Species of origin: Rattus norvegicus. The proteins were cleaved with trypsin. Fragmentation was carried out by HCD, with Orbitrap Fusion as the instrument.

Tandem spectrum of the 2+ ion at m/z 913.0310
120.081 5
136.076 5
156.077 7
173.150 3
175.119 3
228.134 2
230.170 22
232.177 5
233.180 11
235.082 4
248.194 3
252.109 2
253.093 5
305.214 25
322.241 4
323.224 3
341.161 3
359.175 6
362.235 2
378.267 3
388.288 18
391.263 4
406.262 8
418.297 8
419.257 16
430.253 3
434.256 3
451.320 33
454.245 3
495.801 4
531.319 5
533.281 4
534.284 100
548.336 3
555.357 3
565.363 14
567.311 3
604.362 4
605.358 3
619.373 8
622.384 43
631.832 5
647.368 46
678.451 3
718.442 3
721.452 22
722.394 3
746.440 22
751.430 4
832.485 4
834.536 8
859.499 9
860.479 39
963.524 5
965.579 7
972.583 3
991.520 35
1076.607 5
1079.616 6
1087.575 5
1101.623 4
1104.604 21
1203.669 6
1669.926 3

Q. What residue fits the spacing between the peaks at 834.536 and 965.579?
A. They sit 131.043 apart, and that matches methionine (M) (residue mass 131.040).

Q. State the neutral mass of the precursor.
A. Neutral mass = 2 × (m/z − 1.00728) = 1824.047 Da.

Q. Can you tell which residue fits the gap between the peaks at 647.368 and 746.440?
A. The match is valine (V): gap 99.072, residue mass 99.068.

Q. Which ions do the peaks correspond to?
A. 451.320 y1 +K[+304.2071], 565.363 y2 +N, 622.384 y3 +G, 721.452 y4 +V, 834.536 y5 +L, 965.579 y6 +M, 1079.616 y7 +N, 419.257 b1 +[+304.2071]-N, 534.284 b2 +D, 647.368 b3 +I, 746.440 b4 +V, 860.479 b5 +N, 991.520 b6 +M, 1104.604 b7 +L, 1203.669 b8 +V, 548.336 y2-NH3, 605.358 y3-NH3, 1087.575 b7-NH3, 391.263 a1, 619.373 a3, 718.442 a4, 832.485 a5, 963.524 a6, 1076.607 a7, 359.175 int NML, 305.214 intact tag

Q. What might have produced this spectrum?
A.
1) [+304.2071]-NDIVNMLVGNK[+304.2071] | 99%

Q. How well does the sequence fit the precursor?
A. The theoretical m/z is 913.0285, which gives an error of +2.7 ppm.

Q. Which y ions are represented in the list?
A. y1, y2, y3, y4, y5, y6 and y7.

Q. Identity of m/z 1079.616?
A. The ion at m/z 1079.616 is y7, corresponding to the last 7 residues (NMLVGNK), charge 1+.

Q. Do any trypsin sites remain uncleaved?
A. No, none.